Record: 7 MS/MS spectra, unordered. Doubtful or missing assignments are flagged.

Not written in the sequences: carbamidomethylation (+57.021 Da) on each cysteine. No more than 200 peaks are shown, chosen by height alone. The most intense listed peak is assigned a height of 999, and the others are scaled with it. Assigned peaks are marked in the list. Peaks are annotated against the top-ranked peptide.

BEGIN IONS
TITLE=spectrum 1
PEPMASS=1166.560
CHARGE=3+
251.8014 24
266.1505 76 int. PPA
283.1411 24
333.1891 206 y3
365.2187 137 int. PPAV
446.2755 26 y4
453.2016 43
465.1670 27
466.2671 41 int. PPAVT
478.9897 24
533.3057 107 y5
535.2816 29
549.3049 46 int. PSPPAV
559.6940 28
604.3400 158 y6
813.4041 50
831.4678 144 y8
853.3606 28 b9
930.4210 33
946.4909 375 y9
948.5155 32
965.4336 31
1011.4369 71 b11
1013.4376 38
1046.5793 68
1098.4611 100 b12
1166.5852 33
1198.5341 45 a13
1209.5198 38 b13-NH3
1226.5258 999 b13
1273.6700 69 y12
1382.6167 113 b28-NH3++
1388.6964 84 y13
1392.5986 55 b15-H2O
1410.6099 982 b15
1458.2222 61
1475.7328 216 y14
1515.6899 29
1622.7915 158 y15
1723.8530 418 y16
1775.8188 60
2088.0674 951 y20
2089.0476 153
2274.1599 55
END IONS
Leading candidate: RSSSSSSSSSASQPSPPAVTFSDDLVDNLASITGR
Conf.: 0.90
Neutral mass: 3496.658 Da

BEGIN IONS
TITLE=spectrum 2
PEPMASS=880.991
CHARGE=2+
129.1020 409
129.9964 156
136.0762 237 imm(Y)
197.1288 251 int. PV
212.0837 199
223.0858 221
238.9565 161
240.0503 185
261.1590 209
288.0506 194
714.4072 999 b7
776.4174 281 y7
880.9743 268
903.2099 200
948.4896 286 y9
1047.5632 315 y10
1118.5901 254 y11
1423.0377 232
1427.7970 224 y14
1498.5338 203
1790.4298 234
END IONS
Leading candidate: YGIPVLAVTAVGKEMGR
Conf.: 0.90
Neutral mass: 1759.967 Da

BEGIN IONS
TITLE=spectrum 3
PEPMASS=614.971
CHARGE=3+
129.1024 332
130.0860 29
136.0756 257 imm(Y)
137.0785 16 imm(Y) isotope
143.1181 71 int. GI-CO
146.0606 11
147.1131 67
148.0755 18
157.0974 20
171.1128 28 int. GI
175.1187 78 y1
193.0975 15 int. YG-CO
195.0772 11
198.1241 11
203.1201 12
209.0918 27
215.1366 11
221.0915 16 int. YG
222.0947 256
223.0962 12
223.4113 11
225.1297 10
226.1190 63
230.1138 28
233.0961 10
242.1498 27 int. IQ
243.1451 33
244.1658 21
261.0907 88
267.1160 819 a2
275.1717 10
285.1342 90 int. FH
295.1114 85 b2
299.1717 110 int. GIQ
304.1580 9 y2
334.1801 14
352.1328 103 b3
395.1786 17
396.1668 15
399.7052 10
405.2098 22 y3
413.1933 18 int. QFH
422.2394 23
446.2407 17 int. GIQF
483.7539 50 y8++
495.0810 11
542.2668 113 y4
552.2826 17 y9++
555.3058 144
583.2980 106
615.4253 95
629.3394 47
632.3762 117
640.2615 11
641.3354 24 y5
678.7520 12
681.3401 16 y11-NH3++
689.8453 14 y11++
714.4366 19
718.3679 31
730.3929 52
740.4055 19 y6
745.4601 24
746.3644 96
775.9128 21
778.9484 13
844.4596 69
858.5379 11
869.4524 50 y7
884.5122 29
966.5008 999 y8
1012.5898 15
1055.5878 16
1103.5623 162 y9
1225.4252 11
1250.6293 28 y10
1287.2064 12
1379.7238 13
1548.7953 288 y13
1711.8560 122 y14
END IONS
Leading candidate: MYGIQFHPEVVHTER
Conf.: 0.99
Neutral mass: 1841.891 Da

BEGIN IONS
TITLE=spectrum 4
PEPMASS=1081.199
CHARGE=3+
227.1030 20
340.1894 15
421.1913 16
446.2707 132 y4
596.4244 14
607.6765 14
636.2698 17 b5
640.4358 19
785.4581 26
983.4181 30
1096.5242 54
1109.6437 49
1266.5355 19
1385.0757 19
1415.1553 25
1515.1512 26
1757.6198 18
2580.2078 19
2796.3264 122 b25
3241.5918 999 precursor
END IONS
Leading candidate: SNYRDGLSPLEFFFHAMGGREGLVDTAVR
Conf.: 0.60
Not ruled out: anything else [0.40]
Neutral mass: 3240.575 Da

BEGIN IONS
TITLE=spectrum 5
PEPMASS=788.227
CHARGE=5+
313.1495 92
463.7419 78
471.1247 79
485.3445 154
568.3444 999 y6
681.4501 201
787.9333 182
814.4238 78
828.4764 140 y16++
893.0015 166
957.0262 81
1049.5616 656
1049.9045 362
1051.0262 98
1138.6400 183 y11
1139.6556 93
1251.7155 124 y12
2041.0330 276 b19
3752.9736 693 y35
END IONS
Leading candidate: IASDYNKPDGLTVVRPENALQFVSALDVDKIPGIGPK
Conf.: 0.60
Not ruled out: anything else [0.40]
Neutral mass: 3936.099 Da

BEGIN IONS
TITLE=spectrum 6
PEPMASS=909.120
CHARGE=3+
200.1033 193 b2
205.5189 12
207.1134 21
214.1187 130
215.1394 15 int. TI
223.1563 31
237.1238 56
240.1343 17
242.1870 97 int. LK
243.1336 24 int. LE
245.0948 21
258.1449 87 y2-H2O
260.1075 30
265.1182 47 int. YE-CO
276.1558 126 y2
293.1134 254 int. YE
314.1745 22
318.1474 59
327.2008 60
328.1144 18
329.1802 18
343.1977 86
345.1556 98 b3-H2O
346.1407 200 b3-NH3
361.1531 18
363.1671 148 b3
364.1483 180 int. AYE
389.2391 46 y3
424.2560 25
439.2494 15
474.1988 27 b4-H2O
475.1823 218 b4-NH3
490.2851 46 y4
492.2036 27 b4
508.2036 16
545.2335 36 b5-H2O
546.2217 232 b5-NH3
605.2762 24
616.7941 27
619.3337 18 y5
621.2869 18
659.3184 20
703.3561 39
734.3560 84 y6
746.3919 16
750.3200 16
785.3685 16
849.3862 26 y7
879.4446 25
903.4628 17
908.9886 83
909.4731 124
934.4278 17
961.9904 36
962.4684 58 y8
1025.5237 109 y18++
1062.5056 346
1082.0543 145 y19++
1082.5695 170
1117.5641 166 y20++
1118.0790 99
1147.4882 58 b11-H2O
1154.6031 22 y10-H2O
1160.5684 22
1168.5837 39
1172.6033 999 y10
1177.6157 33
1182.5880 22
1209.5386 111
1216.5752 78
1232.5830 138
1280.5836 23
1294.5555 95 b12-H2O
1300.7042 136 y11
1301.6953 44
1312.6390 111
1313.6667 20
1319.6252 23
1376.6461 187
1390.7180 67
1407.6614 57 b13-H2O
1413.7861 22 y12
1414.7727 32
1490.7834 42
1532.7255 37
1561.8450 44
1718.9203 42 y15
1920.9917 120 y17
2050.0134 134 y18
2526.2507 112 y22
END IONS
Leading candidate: QAYEALESDSAFLKPILDDETIEK
Conf.: 0.99
Neutral mass: 2724.338 Da

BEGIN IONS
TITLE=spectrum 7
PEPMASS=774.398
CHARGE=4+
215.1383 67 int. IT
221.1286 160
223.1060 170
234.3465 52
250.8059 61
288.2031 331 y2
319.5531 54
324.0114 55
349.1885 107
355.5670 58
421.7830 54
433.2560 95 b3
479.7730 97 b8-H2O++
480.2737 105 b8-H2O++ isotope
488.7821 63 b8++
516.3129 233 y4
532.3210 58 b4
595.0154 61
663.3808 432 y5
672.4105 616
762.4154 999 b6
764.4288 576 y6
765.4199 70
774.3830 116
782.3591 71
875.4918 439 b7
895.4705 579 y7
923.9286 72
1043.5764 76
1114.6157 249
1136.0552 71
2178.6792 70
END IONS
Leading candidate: IRYVTEITAENLEHCKELMTFVELR
Conf.: 0.90
Neutral mass: 3093.563 Da

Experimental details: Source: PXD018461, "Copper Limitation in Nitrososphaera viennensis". The sample analysed here came from Nitrososphaera viennensis EN76. The protease used was trypsin. Acquired on Q Exactive Plus. Fragments with a clear isotope pattern were recalculated as singly charged ions.